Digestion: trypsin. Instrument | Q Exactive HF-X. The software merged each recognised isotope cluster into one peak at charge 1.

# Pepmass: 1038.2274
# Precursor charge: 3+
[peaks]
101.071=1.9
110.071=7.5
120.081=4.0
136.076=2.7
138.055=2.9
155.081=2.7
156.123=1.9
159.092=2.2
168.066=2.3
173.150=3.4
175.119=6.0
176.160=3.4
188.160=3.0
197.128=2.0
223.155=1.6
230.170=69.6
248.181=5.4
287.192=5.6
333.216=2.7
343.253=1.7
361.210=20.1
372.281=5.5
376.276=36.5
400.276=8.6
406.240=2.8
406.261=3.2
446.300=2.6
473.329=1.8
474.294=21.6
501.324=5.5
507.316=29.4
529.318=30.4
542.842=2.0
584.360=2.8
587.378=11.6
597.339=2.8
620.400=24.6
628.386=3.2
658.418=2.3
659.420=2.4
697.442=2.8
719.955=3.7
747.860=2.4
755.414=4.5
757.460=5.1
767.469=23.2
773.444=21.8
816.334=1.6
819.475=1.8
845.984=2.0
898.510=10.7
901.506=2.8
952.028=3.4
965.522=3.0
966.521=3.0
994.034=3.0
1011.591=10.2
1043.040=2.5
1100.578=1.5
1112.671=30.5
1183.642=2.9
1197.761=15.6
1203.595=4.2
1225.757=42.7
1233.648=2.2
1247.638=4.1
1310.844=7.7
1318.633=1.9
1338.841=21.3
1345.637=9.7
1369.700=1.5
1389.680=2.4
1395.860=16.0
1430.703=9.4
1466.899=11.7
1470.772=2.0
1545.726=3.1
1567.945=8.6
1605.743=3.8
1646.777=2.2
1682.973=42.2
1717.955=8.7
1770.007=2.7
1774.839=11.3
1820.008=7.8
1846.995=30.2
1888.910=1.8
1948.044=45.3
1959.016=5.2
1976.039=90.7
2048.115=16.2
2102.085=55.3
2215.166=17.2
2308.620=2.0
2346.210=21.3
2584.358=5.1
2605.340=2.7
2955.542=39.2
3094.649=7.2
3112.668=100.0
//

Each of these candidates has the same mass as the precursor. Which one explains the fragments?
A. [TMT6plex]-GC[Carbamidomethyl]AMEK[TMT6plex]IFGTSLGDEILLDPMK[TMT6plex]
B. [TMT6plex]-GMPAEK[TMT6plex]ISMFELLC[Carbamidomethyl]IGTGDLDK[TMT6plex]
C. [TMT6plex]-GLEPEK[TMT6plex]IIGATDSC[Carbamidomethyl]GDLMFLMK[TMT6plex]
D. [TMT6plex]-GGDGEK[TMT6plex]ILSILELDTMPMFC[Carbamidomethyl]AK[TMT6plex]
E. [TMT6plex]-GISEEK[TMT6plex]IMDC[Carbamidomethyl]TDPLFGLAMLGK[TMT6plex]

It's C: [TMT6plex]-GLEPEK[TMT6plex]IIGATDSC[Carbamidomethyl]GDLMFLMK[TMT6plex]. Tally of matched b and y ions: 4 for A, 2 for B, 29 for C, 2 for D and 3 for E.

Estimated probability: 0.99
Peak labels: {"y1": 376.276, "y2": 507.316, "y3": 620.400, "y4": 767.469, "y5": 898.510, "y6": 1011.591, "y8": 1183.642, "y10": 1430.703, "y11": 1545.726, "y12": 1646.777, "y14": 1774.839, "y19": 2584.358, "b1": 287.192, "b2": 400.276, "b3": 529.318, "b5": 755.414, "b6": 1112.671, "b7": 1225.757, "b8": 1338.841, "b9": 1395.860, "b10": 1466.899, "b11": 1567.945, "b12": 1682.973, "b13": 1770.007, "b14^2": 965.522, "b15^2": 994.034, "b16": 2102.085, "b17": 2215.166, "b18": 2346.210, "b16-17^2": 1043.040, "a2": 372.281, "a3": 501.324, "a7": 1197.761, "a8": 1310.844, "p": 3112.668, "internal PEK[TMT6plex]": 584.360, "internal PEK[TMT6plex]I": 697.442, "F immonium": 120.081, "intact tag": 230.170}